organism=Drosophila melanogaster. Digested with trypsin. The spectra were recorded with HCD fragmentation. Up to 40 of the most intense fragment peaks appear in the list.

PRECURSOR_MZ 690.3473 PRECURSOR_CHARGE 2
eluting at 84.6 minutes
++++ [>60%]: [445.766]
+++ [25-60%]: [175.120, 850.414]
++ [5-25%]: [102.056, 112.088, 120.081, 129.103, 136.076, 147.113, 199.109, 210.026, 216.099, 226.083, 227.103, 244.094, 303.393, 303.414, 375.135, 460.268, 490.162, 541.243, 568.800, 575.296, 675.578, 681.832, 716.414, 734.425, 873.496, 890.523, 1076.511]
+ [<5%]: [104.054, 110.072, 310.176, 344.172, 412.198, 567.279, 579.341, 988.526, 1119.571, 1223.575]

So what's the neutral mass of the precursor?
A neutral mass of 1378.680 Da follows from (m/z − 1.00728) × 2.

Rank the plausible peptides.
NEMDPTLTFRR, 0.98

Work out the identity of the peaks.
102.056 is imm. E | 104.054 is imm. M | 112.088 is imm. R-NH3 | 120.081 is imm. F | 175.120 is y1 | 199.109 is PT internal | 216.099 is a2 | 226.083 is b2-H2O | 244.094 is b2 | 375.135 is b3 | 445.766 is y7(2+) | 490.162 is b4 | 568.800 is y9(2+) | 579.341 is y4 | 681.832 is p-NH3(2+) | 716.414 is PTLTFR internal | 873.496 is y7-NH3 | 890.523 is y7 | 988.526 is y8-NH3 | 1119.571 is y9-NH3